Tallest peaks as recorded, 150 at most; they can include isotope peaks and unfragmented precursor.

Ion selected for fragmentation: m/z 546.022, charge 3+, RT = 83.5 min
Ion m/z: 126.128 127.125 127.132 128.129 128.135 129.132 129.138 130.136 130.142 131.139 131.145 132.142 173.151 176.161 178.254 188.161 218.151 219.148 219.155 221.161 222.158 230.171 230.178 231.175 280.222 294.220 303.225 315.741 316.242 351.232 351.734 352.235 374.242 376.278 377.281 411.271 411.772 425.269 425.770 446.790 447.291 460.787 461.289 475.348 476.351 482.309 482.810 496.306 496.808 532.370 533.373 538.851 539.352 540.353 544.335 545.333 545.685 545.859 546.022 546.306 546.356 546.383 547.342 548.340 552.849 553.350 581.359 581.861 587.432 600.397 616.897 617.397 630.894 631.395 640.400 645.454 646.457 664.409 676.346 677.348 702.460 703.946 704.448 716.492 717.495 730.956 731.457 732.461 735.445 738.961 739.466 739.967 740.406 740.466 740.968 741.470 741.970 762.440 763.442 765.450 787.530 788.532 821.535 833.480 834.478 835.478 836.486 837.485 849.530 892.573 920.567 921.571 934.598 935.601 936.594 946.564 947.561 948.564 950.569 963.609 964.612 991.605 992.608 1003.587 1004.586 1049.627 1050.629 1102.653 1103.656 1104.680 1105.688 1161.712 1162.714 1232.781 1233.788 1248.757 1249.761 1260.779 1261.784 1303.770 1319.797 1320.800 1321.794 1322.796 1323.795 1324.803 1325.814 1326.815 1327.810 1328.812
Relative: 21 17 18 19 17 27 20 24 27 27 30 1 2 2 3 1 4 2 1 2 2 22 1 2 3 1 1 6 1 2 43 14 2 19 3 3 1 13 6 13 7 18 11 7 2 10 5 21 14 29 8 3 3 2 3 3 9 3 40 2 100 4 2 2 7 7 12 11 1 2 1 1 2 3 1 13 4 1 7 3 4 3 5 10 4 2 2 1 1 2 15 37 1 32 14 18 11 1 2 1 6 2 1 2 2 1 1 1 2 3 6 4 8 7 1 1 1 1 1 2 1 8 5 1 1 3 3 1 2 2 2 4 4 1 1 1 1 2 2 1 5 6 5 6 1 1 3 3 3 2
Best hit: (tmt)-K(tmt)DFAALGVK(tmt), 99%
Modifications: a TMT 6/10/11-plex tag on the N-terminus, a TMT 6/10/11-plex tag on K1 and a TMT 6/10/11-plex tag on K9
Matched intensity: 61%
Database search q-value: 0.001
Fragment ions: 126.128 (reporter ion), 127.125 (reporter ion), 127.132 (reporter ion), 128.129 (reporter ion), 128.135 (reporter ion), 129.132 (reporter ion), 129.138 (reporter ion), 130.136 (reporter ion), 130.142 (reporter ion), 131.139 (reporter ion), 131.145 (reporter ion), 132.142 (reporter ion 13C), 230.171 (whole tag), 231.175 (whole tag 13C), 294.220 (b1++), 351.734 (b2++), 352.235 (b2++ 13C), 376.278 (y1), 377.281 (y1 13C), 425.269 (b3++), 425.770 (b3++ 13C), 460.787 (b4++), 461.289 (b4++ 13C), 475.348 (y2), 476.351 (y2 13C), 496.306 (b5++), 496.808 (b5++ 13C), 532.370 (y3), 533.373 (y3 13C), 544.335 (b6-NH3++), 546.022 (precursor+++), 552.849 (b6++), 553.350 (b6++ 13C), 581.359 (b7++), 581.861 (b7++ 13C), 587.432 (b1), 630.894 (b8++), 631.395 (b8++ 13C), 645.454 (y4), 646.457 (y4 13C), 702.460 (b2), 716.492 (y5), 717.495 (y5 13C), 787.530 (y6), 788.532 (y6 13C), 821.535 (a3), 849.530 (b3), 892.573 (a4), 920.567 (b4), 921.571 (b4 13C), 934.598 (y7), 935.601 (y7 13C), 963.609 (a5), 964.612 (a5 13C), 991.605 (b5), 992.608 (b5 13C), 1049.627 (y8), 1050.629 (y8 13C), 1104.680 (b6), 1105.688 (b6 13C), 1161.712 (b7), 1162.714 (b7 13C), 1232.781 (a8), 1233.788 (a8 13C), 1260.779 (b8), 1261.784 (b8 13C)

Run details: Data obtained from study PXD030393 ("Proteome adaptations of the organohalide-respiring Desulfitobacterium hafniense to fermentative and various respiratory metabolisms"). This one is from Desulfitobacterium hafniense DCB-2. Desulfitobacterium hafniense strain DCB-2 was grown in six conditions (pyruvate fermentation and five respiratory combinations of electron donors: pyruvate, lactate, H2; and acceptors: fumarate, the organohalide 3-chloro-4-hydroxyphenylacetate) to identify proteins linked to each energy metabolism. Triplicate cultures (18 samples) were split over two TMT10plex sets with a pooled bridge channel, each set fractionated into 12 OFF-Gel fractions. The sample: strain: DCB-2; material: cells; extract: OFF-Gel peptide fraction; fraction: 11. The peptides result from digestion with trypsin. The peptide ions were fragmented by HCD; the mass spectrometer was Orbitrap Fusion Lumos.